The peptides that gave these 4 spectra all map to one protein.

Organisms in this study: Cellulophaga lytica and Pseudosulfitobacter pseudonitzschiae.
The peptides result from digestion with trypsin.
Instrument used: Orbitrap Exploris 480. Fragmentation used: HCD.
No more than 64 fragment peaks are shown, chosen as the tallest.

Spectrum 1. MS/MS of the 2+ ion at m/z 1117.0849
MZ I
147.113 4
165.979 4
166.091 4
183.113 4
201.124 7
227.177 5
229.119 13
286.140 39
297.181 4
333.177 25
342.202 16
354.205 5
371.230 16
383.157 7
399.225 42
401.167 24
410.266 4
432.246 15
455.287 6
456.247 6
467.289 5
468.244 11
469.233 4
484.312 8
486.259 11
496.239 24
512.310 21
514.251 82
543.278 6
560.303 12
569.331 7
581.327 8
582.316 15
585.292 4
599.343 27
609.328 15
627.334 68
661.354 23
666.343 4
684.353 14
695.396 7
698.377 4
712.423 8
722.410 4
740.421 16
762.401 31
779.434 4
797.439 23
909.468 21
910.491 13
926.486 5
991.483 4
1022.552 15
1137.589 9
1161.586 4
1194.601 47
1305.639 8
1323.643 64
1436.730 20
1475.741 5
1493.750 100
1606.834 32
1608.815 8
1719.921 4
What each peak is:
- 147.113: y1 +K
- 333.177: y3 +GE
- 432.246: y4 +V
- 560.303: y5 +Q
- 661.354: y6 +T
- 762.401: y7 +T
- 909.468: y8 +F
- 1022.552: y9 +L
- 1137.589: y10 +D
- 1194.601: y11 +G
- 1323.643: y12 +E
- 1436.730: y13 +I
- 1493.750: y14 +G
- 1606.834: y15 +I
- 1719.921: y16 +I
- 229.119: b2 +LD
- 342.202: b3 +I
- 399.225: b4 +G
- 514.251: b5 +D
- 627.334: b6 +I
- 740.421: b7 +I
- 797.439: b8 +G
- 543.278: y5-NH3
- 1305.639: y12-H2O
- 1475.741: y14-H2O
- 496.239: b5-H2O
- 609.328: b6-H2O
- 722.410: b7-H2O
- 779.434: b8-H2O
- 201.124: a2
- 371.230: a4
- 486.259: a5
- 599.343: a6
- 712.423: a7
- 227.177: int(II)
- 286.140: int(DIG)
- 401.167: int(DIGD)
Hits: {"LDIGDIIGIEGDLFTTQVGEK": "secure"}

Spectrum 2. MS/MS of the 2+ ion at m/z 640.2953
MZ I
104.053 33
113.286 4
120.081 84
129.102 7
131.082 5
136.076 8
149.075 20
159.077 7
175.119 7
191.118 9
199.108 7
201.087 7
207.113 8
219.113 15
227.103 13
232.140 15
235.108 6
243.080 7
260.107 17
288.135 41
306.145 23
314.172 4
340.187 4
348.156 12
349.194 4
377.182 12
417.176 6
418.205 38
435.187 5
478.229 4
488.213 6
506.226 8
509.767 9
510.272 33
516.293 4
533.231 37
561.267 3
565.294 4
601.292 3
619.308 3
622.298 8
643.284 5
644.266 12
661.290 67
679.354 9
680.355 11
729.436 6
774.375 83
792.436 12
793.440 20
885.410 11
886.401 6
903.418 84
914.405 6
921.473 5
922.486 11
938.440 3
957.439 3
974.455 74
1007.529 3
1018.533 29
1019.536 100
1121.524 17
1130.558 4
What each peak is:
- 175.119: y1 +R
- 232.140: y2 +G
- 418.205: y4 +GE
- 533.231: y5 +D
- 661.290: y6 +Q
- 774.375: y7 +L
- 903.418: y8 +E
- 974.455: y9 +A
- 1121.524: y10 +F
- 561.267: y10++
- 159.077: b2 +AS
- 306.145: b3 +F
- 377.182: b4 +A
- 506.226: b5 +E
- 619.308: b6 +L
- 643.284: y6-H2O
- 644.266: y6-NH3
- 885.410: y8-H2O
- 288.135: b3-H2O
- 488.213: b5-H2O
- 131.082: a2
- 478.229: a5
- 191.118: int(FA-CO)
- 201.087: int(AE)
- 207.113: int(SF-CO)
- 219.113: int(FA)
- 235.108: int(SF)
- 314.172: int(AEL)
- 348.156: int(FAE)
- 435.187: int(SFAE)
- 120.081: immonium F
Hits: {"ASFAELQDGEGR": "probable"}

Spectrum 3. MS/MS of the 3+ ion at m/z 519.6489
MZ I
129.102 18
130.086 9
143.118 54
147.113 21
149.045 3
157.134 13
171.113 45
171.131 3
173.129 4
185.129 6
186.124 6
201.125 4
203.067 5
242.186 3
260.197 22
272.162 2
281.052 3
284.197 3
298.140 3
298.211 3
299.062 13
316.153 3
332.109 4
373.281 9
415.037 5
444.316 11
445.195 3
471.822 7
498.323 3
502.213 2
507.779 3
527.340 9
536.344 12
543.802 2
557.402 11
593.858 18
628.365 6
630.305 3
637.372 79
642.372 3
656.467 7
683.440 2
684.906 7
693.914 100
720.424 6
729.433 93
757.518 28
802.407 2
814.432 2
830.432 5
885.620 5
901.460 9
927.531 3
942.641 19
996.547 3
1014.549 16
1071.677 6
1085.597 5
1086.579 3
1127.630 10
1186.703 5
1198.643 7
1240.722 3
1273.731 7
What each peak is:
- 147.113: y1 +K
- 260.197: y2 +L
- 373.281: y3 +L
- 444.316: y4 +A
- 557.402: y5 +L
- 656.467: y6 +V
- 757.518: y7 +T
- 885.620: y8 +K
- 942.641: y9 +G
- 471.822: y9++
- 1071.677: y10 +E
- 536.344: y10++
- 1186.703: y11 +D
- 593.858: y11++
- 1273.731: y12 +S
- 637.372: y12++
- 693.914: y13++ +L
- 729.433: y14++ +A
- 171.113: b2 +VA
- 284.197: b3 +L
- 901.460: b9
- 129.102: y1-H2O
- 130.086: y1-NH3
- 242.186: y2-H2O
- 527.340: y10-H2O++
- 628.365: y12-H2O++
- 684.906: y13-H2O++
- 720.424: y14-H2O++
- 143.118: a2
- 157.134: int(AL-CO)
- 173.129: int(LS-CO)
- 185.129: int(AL)
- 186.124: int(GK)
- 201.125: int(LS)
- 203.067: int(SD)
- 272.162: int(ALS)
- 298.140: int(LSD-H2O)
- 298.211: int(LAL)
- 316.153: int(LSD)
- 332.109: int(SDE)
- 445.195: int(LSDE)
Hits: {"VALSDEGKTVLALLK": "secure"}

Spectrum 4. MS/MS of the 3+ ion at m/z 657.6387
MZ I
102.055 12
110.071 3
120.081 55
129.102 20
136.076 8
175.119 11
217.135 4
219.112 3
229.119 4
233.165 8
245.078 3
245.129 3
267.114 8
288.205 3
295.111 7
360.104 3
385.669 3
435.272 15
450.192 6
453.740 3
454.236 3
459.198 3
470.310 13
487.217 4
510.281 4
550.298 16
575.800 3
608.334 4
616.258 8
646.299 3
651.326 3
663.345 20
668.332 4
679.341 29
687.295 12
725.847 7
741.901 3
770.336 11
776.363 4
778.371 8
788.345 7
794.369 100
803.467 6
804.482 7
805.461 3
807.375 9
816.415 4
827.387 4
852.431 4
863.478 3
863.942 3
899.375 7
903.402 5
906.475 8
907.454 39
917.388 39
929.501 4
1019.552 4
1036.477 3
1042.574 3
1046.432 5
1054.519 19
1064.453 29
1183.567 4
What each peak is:
- 175.119: y1 +R
- 288.205: y2 +L
- 435.272: y3 +F
- 550.298: y4 +D
- 679.341: y5 +E
- 794.369: y6 +D
- 907.454: y7 +I
- 454.236: y7++
- 1054.519: y8 +F
- 1183.567: y9 +E
- 487.217: b5
- 616.258: b6 +E
- 687.295: b7 +A
- 788.345: b8 +T
- 917.388: b9 +E
- 459.198: b9++
- 1064.453: b10 +F
- 776.363: y6-H2O
- 120.081: b3-H2O++
- 770.336: b8-H2O
- 385.669: b8-H2O++
- 899.375: b9-H2O
- 450.192: b9-H2O++
- 229.119: int(ID)
- 245.078: int(DE)
- 360.104: int(DDE)
- 102.055: immonium E
Hits: {"AKGDDEATEFIDEDFLR": "secure"}

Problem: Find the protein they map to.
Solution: Lysine--tRNA ligase (lysS, F0RBA9, Cellulophaga lytica).

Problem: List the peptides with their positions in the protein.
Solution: ASFAELQDGEGR (64-75), LDIGDIIGIEGDLFTTQVGEK (102-122), AKGDDEATEFIDEDFLR (440-456), VALSDEGKTVLALLK (501-515).

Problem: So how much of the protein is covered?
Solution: The covered part amounts to 65 of 563 residues (12%).